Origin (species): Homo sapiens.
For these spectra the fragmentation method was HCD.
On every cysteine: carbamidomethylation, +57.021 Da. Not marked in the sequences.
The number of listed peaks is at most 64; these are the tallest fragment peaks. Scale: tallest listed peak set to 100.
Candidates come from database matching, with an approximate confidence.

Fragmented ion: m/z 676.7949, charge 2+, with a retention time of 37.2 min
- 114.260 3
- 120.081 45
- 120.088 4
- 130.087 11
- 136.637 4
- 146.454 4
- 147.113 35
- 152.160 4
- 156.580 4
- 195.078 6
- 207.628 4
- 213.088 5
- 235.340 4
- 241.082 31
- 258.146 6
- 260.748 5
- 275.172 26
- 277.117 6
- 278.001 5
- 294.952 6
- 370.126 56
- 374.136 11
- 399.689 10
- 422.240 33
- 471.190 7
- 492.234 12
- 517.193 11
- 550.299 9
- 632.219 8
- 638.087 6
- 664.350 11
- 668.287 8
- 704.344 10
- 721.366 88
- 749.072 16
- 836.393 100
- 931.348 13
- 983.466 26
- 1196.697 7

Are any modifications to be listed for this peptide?
Yes, as follows: cyclisation to pyroglutamate on the N-terminus.

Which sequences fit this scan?
[-17.0265]-QEEFDGNQFQK (confident)

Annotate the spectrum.
- imm F, 120.081
- y1-NH3, 130.087
- y1, 147.113
- a2, 213.088
- b2, 241.082
- y2-NH3, 258.146
- y2, 275.172
- int(EF), 277.117
- b3, 370.126
- y3, 422.240
- y8^2, 492.234
- b4, 517.193
- y4, 550.299
- b5, 632.219
- y5, 664.350
- p-NH3^2, 668.287
- y6-NH3, 704.344
- y6, 721.366
- y7, 836.393
- b8, 931.348
- y8, 983.466